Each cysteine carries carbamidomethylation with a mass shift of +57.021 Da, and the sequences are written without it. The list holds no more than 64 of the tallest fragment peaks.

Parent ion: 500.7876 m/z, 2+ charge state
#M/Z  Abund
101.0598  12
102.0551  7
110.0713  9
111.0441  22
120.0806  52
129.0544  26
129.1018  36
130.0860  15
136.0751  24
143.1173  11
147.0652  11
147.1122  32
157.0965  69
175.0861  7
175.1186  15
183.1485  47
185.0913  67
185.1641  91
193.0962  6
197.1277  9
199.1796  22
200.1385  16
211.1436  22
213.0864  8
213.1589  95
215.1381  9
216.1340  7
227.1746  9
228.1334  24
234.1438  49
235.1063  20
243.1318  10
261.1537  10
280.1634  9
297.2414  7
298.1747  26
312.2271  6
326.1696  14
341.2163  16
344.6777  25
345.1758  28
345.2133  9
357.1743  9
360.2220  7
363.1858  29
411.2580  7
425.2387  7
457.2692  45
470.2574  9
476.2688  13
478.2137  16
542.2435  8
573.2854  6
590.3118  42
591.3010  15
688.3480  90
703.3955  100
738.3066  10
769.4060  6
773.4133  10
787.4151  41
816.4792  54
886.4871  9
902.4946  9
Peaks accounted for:
ion	m/z
Imm-E	102.0551
y1-H2O	129.1018
y1-NH3	130.0860
y1	147.1122
a2	157.0965
b2	185.0913
y2-H2O	216.1340
y2	234.1438
b3-H2O	280.1634
b3	298.1747
internal-ILN	341.2163
y3-H2O	345.1758
internal-NIE	357.1743
y3	363.1858
b4	411.2580
y8++	457.2692
internal-LNIE	470.2574
y4	476.2688
y5-NH3	573.2854
y5	590.3118
y6	703.3955
y7	816.4792
Assignment: SPILNIESK
Match probability: 99%
Chemical formula: C44H77N11O15
Calculated mass: 999.5601 Da
Bond coverage: 8 of 8
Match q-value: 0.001
Residues whose order the peaks leave open: none

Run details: Species in the dataset: Dictyostelium discoideum and Salmonella enterica subsp. enterica serovar Typhimurium str. 14028S. Conditions of this sample: fraction: gel slice 6. Proteins were cut into peptides with trypsin. Acquired on Q Exactive with HCD.